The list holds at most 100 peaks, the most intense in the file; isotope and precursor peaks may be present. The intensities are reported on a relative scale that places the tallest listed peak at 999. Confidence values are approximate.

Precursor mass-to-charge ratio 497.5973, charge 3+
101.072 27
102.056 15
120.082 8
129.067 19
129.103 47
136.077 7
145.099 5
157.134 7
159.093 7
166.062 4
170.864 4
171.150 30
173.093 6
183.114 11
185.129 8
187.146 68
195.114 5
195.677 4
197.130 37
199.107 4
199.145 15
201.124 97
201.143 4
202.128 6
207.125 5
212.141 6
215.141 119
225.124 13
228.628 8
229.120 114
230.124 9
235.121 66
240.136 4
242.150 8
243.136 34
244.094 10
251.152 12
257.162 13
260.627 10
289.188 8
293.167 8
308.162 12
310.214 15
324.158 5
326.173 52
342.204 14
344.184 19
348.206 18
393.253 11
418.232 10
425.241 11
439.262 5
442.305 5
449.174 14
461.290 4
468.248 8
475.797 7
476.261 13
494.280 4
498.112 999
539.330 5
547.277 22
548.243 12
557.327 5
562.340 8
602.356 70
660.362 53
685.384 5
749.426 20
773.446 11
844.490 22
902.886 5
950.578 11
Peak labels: 289.19 [y3 +AAK] | 145.10 [y3^2] | 418.23 [y4 +E] | 547.28 [y5 +E] | 660.36 [y6 +I] | 773.45 [y7 +I] | 844.49 [y8 +A] | 173.09 [b2 +TA] | 449.17 [b4 +EM[Oxidation]] | 548.24 [b5 +V] | 129.10 [y1-H2O] | 201.12 [y2-NH3] | 102.06 [Imm-E] | 202.13 [y2-NH3 13C]
Call: TAEM[Oxidation]VVAIIEEAAK
Posterior probability: 99%
Elemental formula: C64H111N15O23S; Theoretical neutral mass: 1489.7698 Da; Matched intensity: 14%; Bond coverage: 9 of 13; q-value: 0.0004; Species: Bacillus subtilis; Observed mass: 1489.770 Da

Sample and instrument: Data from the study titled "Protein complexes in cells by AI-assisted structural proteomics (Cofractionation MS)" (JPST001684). Sample from Bacillus subtilis subsp. subtilis str. 168. Conditions of this sample: strain: 168. The peptides result from digestion with trypsin. The mass spectrometer used for acquisition was Q Exactive.